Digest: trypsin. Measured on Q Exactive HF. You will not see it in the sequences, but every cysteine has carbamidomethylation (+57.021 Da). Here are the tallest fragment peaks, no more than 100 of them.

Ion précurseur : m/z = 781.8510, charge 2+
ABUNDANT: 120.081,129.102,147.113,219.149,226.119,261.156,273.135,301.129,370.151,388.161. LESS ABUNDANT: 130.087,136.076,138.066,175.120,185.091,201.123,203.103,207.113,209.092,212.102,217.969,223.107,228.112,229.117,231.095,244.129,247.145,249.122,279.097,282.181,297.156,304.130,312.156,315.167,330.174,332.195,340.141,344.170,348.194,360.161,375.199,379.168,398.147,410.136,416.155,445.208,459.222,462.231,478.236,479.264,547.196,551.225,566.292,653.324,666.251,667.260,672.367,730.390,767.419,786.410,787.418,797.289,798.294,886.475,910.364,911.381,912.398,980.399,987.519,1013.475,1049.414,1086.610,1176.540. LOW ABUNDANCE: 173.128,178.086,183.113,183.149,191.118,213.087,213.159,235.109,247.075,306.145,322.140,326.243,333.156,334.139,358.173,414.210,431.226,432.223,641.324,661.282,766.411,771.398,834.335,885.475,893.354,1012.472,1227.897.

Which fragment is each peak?
| m/z | ion |
|---|---|
| 120.08 | F immonium |
| 129.10 | y1-H2O |
| 130.09 | y1-NH3 |
| 136.08 | Y immonium |
| 147.11 | y1 |
| 173.13 | internal LS-CO |
| 183.11 | internal LS-H2O |
| 201.12 | internal LS |
| 207.11 | internal SF-CO |
| 223.11 | a2 |
| 235.11 | internal SF |
| 244.13 | y2-NH3 |
| 247.08 | internal DM |
| 261.16 | y2 |
| 273.14 | internal YH-CO |
| 279.10 | internal YD |
| 301.13 | internal YH |
| 304.13 | internal SSF-H2O |
| 306.15 | internal SFA |
| 315.17 | y3-NH3 |
| 322.14 | internal SSF |
| 332.20 | y3 |
| 333.16 | internal FAN |
| 360.16 | internal DML |
| 370.15 | b3-H2O |
| 375.20 | y7-NH3++ |
| 388.16 | b3 |
| 410.14 | internal YDM |
| 416.16 | internal HYD |
| 462.23 | y4-NH3 |
| 479.26 | y4 |
| 547.20 | internal HYDM |
| 551.23 | b4 |
| 566.29 | y5 |
| 653.32 | y6 |
| 666.25 | b5 |
| 766.41 | y7 |
| 797.29 | b6 |
| 1012.47 | y9 |

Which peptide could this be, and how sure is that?
- SYHYDMLSSFANK (99%)

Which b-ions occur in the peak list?
b3, b4, b5 and b6.